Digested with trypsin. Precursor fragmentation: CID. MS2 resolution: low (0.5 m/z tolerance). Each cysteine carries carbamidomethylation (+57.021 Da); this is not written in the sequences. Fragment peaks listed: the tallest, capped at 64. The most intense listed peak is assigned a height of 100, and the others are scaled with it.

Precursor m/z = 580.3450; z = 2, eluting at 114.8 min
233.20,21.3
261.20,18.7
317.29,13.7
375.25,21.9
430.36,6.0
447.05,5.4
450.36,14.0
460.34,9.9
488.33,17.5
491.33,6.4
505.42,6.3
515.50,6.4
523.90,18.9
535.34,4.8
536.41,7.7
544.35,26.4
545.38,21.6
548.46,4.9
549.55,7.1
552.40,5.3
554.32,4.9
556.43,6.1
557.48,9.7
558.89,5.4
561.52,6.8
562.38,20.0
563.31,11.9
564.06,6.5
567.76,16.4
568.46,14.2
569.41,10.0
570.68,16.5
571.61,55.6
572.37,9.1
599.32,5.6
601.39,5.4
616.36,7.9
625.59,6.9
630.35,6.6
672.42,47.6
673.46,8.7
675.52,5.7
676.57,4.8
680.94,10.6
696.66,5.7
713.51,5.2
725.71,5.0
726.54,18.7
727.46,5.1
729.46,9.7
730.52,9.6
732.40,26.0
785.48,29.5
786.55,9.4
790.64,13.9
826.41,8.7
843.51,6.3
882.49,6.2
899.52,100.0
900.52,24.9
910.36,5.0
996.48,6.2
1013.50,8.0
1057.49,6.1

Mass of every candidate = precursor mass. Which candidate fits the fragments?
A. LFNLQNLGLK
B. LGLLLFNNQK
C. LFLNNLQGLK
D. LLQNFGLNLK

Pick A, LFNLQNLGLK. Ion types: b and y; matched: 15 for A, 2 for B, 11 for C and 7 for D.

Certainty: 99%
Peak annotations:
317.29 y_3+
430.36 y_4+
544.35 y_5+
672.42 y_6+
785.48 y_7+
899.52 y_8+
450.36 y_8++
523.90 y_9++
261.20 b_2+
375.25 b_3+
488.33 b_4+
616.36 b_5+
843.51 b_7+
900.52 b_8+
1013.50 b_9+
599.32 b_5-NH3+
713.51 b_6-NH3+
826.41 b_7-NH3+
233.20 a_2+
460.34 a_4+
571.61 p-H2O++
673.46 y_6+ iso1
786.55 y_7+ iso1